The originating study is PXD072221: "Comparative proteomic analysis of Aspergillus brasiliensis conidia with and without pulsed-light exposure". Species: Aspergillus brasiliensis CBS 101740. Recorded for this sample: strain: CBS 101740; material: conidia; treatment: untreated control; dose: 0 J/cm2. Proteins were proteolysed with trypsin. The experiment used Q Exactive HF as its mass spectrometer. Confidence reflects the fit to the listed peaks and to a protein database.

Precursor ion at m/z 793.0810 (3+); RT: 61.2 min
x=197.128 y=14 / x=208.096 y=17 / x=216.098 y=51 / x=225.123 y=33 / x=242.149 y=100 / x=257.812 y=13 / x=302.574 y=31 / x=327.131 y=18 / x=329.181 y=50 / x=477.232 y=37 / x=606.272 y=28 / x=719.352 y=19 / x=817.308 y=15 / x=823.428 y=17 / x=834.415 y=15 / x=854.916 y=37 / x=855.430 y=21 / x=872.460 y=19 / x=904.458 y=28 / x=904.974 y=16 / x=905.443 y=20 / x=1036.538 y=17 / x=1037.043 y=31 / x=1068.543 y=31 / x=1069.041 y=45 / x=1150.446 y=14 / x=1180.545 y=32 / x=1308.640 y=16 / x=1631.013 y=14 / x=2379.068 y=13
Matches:
  LQSQIVTLADKSM(+15.99)NLLESNEK, fairly confident
Modified residues: oxidation on M13 | Theoretical neutral mass: 2376.2206 Da | Error: +0.2 ppm | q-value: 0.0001
Peaks accounted for:
242.149	b(2)+
216.098	internal QS
329.181	b(3)+
1069.041	y(19)++ iso1
477.232	y(4)+
854.916	y(15)++
225.123	b(2)-NH3+
1180.545	y(10)+
1068.543	y(19)++
1037.043	y(19)-CH4SO++ iso1
904.458	y(16)++
606.272	y(5)+
872.460	y(16)-CH4SO++
719.352	y(6)+
1036.538	y(19)-CH4SO++
1308.640	y(11)+